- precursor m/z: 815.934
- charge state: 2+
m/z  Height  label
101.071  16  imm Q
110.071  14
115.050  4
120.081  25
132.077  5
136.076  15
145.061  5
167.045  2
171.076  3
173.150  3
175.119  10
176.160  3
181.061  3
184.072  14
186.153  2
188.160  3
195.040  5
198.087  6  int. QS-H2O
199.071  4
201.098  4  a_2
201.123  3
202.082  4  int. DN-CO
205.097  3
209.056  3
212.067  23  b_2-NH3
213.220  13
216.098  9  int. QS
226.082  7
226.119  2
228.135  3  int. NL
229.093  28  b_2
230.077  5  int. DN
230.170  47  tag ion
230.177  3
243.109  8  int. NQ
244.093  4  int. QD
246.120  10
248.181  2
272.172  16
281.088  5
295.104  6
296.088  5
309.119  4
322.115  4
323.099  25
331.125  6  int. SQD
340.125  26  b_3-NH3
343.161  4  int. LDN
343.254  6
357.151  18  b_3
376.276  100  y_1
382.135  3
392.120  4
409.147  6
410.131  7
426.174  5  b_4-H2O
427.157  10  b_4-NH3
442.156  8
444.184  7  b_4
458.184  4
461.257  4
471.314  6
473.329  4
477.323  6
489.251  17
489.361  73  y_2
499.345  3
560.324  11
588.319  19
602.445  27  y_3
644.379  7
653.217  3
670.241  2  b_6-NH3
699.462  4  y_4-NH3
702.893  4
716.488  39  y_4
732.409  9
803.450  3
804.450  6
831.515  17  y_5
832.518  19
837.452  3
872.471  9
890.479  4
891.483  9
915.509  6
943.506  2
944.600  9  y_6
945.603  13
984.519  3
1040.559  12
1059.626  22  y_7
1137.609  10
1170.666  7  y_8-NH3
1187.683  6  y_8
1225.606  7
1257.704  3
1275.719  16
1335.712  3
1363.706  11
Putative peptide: NNQSQDLDNLIK(+229.16)
Confidence: secure
Also possible: none
Modifications: a TMT 6/10/11-plex tag on K12
Cleavages seen: 10 of 11
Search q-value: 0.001
Species: Homo sapiens
Precursor neutral mass: 1629.853 Da

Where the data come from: Source species: Homo sapiens. Sample details: material: esophageal biopsy; multiplexed: Barrett's esophagus, paired adjacent normal and non-Barrett's control biopsies. The proteins were cleaved with trypsin. Analysis was carried out on Q Exactive HF-X. Fragment m/z values are singly charged equivalents where a charge could be assigned, and as recorded otherwise.